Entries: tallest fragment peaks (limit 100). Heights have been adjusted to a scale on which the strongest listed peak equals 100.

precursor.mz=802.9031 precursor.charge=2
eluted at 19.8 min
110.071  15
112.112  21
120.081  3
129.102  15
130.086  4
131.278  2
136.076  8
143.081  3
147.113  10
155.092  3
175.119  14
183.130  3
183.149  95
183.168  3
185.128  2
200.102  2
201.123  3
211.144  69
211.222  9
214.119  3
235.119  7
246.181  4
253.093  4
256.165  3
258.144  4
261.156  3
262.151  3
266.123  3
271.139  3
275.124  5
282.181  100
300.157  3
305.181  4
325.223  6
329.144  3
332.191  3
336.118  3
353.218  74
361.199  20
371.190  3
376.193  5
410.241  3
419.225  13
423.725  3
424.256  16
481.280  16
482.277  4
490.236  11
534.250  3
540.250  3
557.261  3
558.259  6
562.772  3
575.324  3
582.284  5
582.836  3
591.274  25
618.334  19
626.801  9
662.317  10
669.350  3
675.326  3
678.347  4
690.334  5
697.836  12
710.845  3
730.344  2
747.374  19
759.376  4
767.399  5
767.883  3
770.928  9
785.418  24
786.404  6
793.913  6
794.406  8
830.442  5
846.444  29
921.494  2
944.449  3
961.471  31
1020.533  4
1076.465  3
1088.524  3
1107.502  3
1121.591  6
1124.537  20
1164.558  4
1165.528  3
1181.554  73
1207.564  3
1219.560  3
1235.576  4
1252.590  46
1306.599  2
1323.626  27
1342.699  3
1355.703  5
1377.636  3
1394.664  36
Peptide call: [+26.0157]-ALAAAGYDVEKNNSR
Probability correct: 0.90
PTMs: an acetaldehyde adduct on the N-terminus
Calculated mass: 1603.7954 Da
Mass error: -2.4 ppm
Explained intensity: 69%
Cleavages seen: 13 of 14
Stretches of unproven order: A1-L2
Identified fragments: [(136.076, "Y immonium"), (143.081, "int(AA)"), (175.119, "y1"), (183.149, "a2"), (185.128, "int(LA)"), (200.102, "int(AAG)"), (211.144, "b2"), (214.119, "int(AAA)"), (256.165, "int(LAA)"), (258.144, "int(EK)"), (262.151, "y2"), (271.139, "int(AAAG)"), (282.181, "b3"), (325.223, "a4"), (336.118, "int(GYD)"), (353.218, "b4"), (376.193, "y3"), (423.725, "y7^2"), (424.256, "b5"), (481.280, "b6"), (490.236, "y4"), (562.772, "y9^2"), (618.334, "y5"), (626.801, "y11^2"), (662.317, "y12^2"), (697.836, "y13^2"), (730.344, "y6-NH3"), (747.374, "y6"), (846.444, "y7"), (944.449, "y8-NH3"), (961.471, "y8"), (1107.502, "y9-NH3"), (1124.537, "y9"), (1181.554, "y10"), (1252.590, "y11"), (1306.599, "y12-NH3"), (1323.626, "y12"), (1377.636, "y13-NH3"), (1394.664, "y13")]

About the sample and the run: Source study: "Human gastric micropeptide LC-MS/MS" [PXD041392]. The origin of the sample is Homo sapiens. Recorded for this sample: extract: 3-10 kDa ultrafiltration fraction. Digestion of the proteins employed trypsin. For these measurements the instrument was Orbitrap Fusion Lumos and fragmentation was done by HCD.